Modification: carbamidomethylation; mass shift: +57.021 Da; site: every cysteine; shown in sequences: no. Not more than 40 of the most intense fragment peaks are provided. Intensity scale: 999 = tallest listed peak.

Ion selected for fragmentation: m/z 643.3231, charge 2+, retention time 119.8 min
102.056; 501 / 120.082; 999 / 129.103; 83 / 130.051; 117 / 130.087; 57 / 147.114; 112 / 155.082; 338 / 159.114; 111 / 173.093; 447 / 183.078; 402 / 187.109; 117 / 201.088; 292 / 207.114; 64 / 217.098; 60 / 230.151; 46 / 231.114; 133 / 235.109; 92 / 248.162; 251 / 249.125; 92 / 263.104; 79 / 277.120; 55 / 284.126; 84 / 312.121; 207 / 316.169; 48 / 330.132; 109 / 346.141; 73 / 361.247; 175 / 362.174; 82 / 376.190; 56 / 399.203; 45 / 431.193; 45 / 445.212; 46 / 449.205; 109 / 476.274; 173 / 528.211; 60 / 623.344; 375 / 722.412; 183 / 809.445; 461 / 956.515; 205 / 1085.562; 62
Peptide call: EAEFSVFDLTK (very strong, 99%)
Mods: none
Chemical formula: C59H88N12O20
Calculated mass: 1284.6238 Da
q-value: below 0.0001
Measured neutral mass: 1284.632 Da
Residues the ladder does not order: E1-A2
Fragment matches:
102.056; 501 [a1] / 120.082; 999 [imm F] / 129.103; 83 [y1-18] / 130.051; 117 [none] / 130.087; 57 [y1-17] / 147.114; 112 [y1] / 155.082; 338 [none] / 159.114; 111 [internal-SV-28] / 173.093; 447 [a2] / 183.078; 402 [b2-18] / 187.109; 117 [internal-SV] / 201.088; 292 [b2] / 207.114; 64 [internal-FS-28] / 217.098; 60 [internal-FS-18] / 230.151; 46 [y2-18] / 231.114; 133 [none] / 235.109; 92 [internal-FS] / 248.162; 251 [y2] / 249.125; 92 [internal-EF-28] / 263.104; 79 [internal-FD] / 277.120; 55 [internal-EF] / 284.126; 84 [none] / 312.121; 207 [b3-18] / 316.169; 48 [none] / 330.132; 109 [b3] / 346.141; 73 [none] / 361.247; 175 [y3] / 362.174; 82 [internal-VFD] / 376.190; 56 [internal-FDL] / 399.203; 45 [none] / 431.193; 45 [none] / 445.212; 46 [none] / 449.205; 109 [internal-SVFD] / 476.274; 173 [y4] / 528.211; 60 [none] / 623.344; 375 [y5] / 722.412; 183 [y6] / 809.445; 461 [y7] / 956.515; 205 [y8] / 1085.562; 62 [y9]

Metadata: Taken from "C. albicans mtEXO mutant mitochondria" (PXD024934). The sample under study is from Candida albicans. The study examines how loss of the main mitochondrial RNA-degrading complex (mtEXO) changes the mitochondrial proteome of Candida albicans. Proteins from mitochondria isolated from mutant and control strains were compared by LC-MS/MS. The sample: material: isolated mitochondria; extract: FASP trypsin digest. Enzyme: trypsin. Acquired on LTQ Orbitrap Elite with HCD.